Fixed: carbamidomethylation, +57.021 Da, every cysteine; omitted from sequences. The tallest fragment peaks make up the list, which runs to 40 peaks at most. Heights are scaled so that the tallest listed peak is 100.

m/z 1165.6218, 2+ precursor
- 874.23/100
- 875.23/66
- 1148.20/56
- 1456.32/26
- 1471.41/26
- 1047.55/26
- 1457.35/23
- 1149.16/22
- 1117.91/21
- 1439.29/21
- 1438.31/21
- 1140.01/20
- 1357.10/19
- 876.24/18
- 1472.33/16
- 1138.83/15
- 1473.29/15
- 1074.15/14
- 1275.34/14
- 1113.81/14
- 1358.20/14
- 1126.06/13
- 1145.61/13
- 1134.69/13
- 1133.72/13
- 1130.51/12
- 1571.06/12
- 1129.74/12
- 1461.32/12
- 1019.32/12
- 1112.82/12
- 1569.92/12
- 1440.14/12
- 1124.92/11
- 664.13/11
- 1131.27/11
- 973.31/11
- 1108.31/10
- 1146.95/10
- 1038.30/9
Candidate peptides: {"ALVNM(ox)ISNPVNSTVPIAAEVFK": "likely, 70%", "other": "long shot, 30%"}
Neutral mass: 2329.229 Da
Peak assignments: 664.13 -> y6 | 874.23 -> y8 | 973.31 -> y9 | 1074.15 -> y10 | 1275.34 -> y12 | 1471.41 -> y14 | 1129.74 -> y21 2+ | 1456.32 -> b14 | 1038.30 -> b10-NH3 | 1438.31 -> b14-H2O | 1439.29 -> b14-NH3 | 875.23 -> y8 isotope | 1440.14 -> b14-NH3 isotope | 1457.35 -> b14 isotope | 1472.33 -> y14 isotope

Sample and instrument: Proteins were proteolysed with trypsin. Fragmented by CID. MS2 resolution: low (0.5 m/z tolerance).